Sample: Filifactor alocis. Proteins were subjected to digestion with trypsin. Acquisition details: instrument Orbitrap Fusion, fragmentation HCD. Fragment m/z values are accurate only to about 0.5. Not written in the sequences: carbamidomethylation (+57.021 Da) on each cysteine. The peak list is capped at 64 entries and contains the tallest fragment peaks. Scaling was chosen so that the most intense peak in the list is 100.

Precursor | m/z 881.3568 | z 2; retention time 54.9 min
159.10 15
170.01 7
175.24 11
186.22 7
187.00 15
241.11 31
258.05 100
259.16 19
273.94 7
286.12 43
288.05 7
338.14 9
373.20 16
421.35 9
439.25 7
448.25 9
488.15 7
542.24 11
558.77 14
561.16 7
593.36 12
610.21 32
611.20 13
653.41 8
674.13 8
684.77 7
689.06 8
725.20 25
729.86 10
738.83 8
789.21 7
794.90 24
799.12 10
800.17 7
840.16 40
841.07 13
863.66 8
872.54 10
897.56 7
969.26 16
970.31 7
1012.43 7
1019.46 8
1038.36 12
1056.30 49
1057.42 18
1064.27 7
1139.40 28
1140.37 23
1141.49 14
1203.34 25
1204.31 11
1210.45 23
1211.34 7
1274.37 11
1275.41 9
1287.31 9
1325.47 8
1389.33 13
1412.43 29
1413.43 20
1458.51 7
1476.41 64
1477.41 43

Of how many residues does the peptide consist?
The peptide has 15 residues.

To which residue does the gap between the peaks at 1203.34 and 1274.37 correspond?
Peak-to-peak difference 71.03; matches alanine (A), residue mass 71.04.

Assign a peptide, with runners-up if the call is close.
WVSDAM[Oxidation]SEDDGNTYR [0.99]

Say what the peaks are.
258.05: a2, 286.12: b2, 338.14: y2, 373.20: b3, 439.25: y3, 488.15: b4, 610.21: y5, 611.20: y5 iso1, 725.20: y6, 729.86: y13-H2O 2+, 738.83: y13 2+, 840.16: y7, 841.07: y7 iso1, 872.54: prec-H2O 2+, 969.26: y8, 970.31: y8 iso1, 1038.36: y9-H2O, 1056.30: y9, 1057.42: y9 iso1, 1203.34: y10, 1204.31: y10 iso1, 1274.37: y11, 1275.41: y11 iso1, 1389.33: y12, 1458.51: y13-H2O, 1476.41: y13, 1477.41: y13 iso1

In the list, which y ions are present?
y2, y3, y5, y6, y7, y8, y9, y10, y11, y12 and y13.

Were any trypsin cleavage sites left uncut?
There are none.

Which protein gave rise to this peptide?
Copper amine oxidase-like N-terminal domain-containing protein (HMPREF0389_01643, D6GU53), residues 446 to 460.

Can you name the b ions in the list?
b2, b3 and b4.